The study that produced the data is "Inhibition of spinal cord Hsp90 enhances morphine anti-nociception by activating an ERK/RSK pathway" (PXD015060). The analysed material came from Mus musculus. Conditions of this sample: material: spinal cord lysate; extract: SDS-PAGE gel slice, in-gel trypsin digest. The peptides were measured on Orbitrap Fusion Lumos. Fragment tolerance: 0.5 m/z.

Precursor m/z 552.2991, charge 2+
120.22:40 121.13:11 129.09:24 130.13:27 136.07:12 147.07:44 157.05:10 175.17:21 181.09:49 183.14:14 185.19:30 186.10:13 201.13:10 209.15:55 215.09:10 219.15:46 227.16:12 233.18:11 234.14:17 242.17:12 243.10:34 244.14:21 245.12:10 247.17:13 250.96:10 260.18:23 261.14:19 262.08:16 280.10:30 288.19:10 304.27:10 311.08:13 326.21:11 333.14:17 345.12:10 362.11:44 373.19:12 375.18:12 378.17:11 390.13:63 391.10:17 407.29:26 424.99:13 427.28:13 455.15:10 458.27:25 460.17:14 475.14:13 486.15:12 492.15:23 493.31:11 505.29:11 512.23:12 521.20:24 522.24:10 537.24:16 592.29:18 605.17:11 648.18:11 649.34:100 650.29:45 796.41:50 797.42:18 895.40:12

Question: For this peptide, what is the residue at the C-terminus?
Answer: Lysine, i.e. K.

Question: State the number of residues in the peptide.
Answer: 10 residues in total.

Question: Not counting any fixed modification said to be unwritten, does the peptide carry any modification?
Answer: Yes. To be listed: ammonia loss on the N-terminus.

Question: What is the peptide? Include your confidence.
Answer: (-17.03)-QPVFGANFIK, probability 99%

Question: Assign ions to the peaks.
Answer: 120.22 -> Imm-F | 129.09 -> y1-H2O+ | 147.07 -> y1+ | 181.09 -> a2+ | 209.15 -> b2+ | 242.17 -> y2-H2O+ | 260.18 -> y2+ | 280.10 -> a3+ | 407.29 -> y3+ | 427.28 -> a4+ | 455.15 -> b4+ | 512.23 -> b5+ | 521.20 -> y4+ | 522.24 -> y4+ M+1 | 592.29 -> y5+ | 649.34 -> y6+ | 650.29 -> y6+ M+1 | 796.41 -> y7+ | 797.42 -> y7+ M+1 | 895.40 -> y8+

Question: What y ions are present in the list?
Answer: y1, y2, y3, y4, y5, y6, y7 and y8.

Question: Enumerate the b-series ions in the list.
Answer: b2, b4 and b5.